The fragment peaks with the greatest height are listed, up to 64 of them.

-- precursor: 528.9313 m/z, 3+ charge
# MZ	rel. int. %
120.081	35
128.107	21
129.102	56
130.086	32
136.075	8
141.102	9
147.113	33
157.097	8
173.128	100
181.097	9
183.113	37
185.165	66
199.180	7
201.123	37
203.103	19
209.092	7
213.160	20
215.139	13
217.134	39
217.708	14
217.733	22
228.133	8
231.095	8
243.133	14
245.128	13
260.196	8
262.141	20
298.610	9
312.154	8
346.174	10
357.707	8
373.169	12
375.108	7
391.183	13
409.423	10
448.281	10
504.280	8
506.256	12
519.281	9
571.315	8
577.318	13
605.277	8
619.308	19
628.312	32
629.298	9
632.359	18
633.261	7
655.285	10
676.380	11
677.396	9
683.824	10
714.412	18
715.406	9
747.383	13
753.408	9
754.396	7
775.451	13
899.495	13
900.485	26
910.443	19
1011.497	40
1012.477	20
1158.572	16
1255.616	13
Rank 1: VTEPFTYDLKEDK
Chance of being right: 99%
Also possible: -
Mods: none
Molecular formula: C72H109N15O25
Calculated monoisotopic mass: 1583.7719 Da
Error: +0.1 ppm
Explained intensity: 59%
Protein: Interferon-activable protein 204 (Ifi204, P0DOV2)
Organism: Mus musculus
Peak identities: 147.113: y1; 262.141: y2; 391.183: y3; 519.281: y4; 632.359: y5; 747.383: y6; 910.443: y7; 1011.497: y8; 506.256: y8++; 1158.572: y9; 1255.616: y10; 628.312: y10++; 201.123: b2; 129.102: y1-H2O; 130.086: y1-NH3; 373.169: y3-H2O; 619.308: y10-H2O++; 683.824: y11-H2O++; 183.113: b2-H2O; 312.154: b3-H2O; 173.128: a2; 203.103: internal TE-CO; 217.134: internal PF-CO; 231.095: internal TE; 245.128: internal PF; 346.174: internal PFT; 120.081: immonium F; 136.075: immonium Y

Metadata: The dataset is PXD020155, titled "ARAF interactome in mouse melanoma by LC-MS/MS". Sample source (organism): Mus musculus. Experimental condition: strain: NRAS-mutated mouse melanoma cells; material: cultured melanoma cells; medium: HAM F-12 with 10% fetal bovine serum; extract: anti-ARAF immunoprecipitation, on-bead tryptic digest. Digest: trypsin. Measured on Q Exactive HF-X (HCD).